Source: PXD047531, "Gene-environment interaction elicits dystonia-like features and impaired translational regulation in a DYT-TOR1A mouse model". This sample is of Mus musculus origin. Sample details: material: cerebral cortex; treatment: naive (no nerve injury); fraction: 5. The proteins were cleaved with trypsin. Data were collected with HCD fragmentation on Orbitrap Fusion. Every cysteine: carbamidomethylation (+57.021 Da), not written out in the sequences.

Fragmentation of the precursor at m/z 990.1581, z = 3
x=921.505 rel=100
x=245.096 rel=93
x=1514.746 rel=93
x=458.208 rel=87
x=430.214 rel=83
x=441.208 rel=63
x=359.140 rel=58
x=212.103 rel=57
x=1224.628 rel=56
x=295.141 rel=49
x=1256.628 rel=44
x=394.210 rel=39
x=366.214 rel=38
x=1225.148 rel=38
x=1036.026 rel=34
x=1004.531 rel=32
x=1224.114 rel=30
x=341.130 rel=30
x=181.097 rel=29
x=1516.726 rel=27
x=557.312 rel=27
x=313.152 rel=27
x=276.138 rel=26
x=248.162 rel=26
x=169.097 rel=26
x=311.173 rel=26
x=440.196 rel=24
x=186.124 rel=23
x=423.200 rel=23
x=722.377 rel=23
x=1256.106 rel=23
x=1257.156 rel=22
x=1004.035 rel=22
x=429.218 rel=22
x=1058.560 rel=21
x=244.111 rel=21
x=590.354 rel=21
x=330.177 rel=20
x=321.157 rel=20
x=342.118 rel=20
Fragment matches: 181.097 = b2-CH4SO; 245.096 = b2; 248.162 = y2; 295.141 = b3-CH4SO; 311.173 = internal PNV; 313.152 = internal PNT; 341.130 = b3-H2O; 342.118 = b3-NH3; 359.140 = b3; 394.210 = b4-CH4SO; 429.218 = internal PAIM(ox); 430.214 = a4; 440.196 = b4-H2O; 441.208 = internal PNTQ; 458.208 = b4; 557.312 = internal PAIM(ox)K; 590.354 = y5; 921.505 = y8; 1004.035 = y18-CH4SO(2+); 1004.531 = y18-CH4SO(2+) M+1; 1036.026 = y18(2+); 1058.560 = y9; 1514.746 = y13
Hits: {"M(ox)PNVPNTQPAIM(ox)KPTEEHPAYTQITK": "90%"}
Modifications: oxidation on M1 and oxidation on M12
Chemical formula: C129H206N34O42S2
Theoretical neutral mass: 2967.4470 Da
Error: +1.8 ppm
Cleavages seen: 9 of 25
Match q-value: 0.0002
Protein's organism: Mus musculus
Residues whose order the peaks leave open: M1-P2, P5-Q8, P9-K13, P14-E17, P19-Y21, T22-I24, T25-K26